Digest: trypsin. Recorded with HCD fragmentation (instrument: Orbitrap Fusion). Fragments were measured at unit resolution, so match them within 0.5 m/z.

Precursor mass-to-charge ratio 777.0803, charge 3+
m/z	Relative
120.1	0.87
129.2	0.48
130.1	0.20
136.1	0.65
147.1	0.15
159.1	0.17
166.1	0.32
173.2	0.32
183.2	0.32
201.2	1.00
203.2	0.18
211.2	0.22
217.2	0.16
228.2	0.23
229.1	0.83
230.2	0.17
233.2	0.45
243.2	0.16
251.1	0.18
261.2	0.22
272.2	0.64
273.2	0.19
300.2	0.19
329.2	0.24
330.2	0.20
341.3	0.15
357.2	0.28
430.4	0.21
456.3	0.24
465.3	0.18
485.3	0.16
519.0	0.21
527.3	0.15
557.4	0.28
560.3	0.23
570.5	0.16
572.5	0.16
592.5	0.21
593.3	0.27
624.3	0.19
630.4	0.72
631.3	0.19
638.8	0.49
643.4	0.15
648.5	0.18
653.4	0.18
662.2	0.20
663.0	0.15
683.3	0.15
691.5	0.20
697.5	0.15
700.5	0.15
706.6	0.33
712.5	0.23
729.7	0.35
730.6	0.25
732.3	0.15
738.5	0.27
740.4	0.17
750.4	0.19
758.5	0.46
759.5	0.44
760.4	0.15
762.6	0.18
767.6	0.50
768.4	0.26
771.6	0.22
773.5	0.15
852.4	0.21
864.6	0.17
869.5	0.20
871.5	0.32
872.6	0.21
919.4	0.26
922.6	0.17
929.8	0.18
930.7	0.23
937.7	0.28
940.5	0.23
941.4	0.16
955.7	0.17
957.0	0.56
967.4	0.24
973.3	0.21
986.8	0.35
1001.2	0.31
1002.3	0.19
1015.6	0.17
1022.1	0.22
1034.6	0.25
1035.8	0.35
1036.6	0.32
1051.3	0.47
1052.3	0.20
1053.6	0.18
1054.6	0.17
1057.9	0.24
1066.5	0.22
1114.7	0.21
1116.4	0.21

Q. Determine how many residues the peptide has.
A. It has 20 residues.

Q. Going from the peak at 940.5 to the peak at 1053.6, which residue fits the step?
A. With a residue mass of 113.1, leucine or isoleucine (L/I) matches the gap of 113.1.

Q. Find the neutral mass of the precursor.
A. By the relation M = (m/z − 1.00728) × 3, M is 2328.219 Da.

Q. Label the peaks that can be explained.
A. y1 (166.1), y2 (329.2), y5 (630.4), y6 (758.5), y7 (871.5), y8 (1034.6), y10^2 (638.8), y15^2 (937.7), y17^2 (1015.6), y18^2 (1051.3), b2 (229.1), b3 (300.2), b4 (357.2), b5 (456.3), b7 (697.5), b9 (940.5), b10 (1053.6), b12^2 (648.5), b13^2 (729.7), b18^2 (1001.2), y6-H2O (740.4), b2-H2O (211.2), b9-H2O (922.6), a2 (201.2), a3 (272.2), imm. F (120.1), imm. Y (136.1), y5 13C (631.3), y7 13C (872.6), b9 13C (941.4)

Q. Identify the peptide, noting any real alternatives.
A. {"VEAGVIKDQLNQYLKPFGYF": 0.99}

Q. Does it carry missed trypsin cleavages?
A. The chain stayed uncut after K7, which makes 1.

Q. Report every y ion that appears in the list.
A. y1, y2, y5, y6, y7, y8, y10, y15, y17 and y18.

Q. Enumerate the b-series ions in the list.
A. b2, b3, b4, b5, b7, b9, b10, b12, b13 and b18.

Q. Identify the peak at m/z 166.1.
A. The peak at m/z 166.1 is y1: the last residue (F), charge 1+.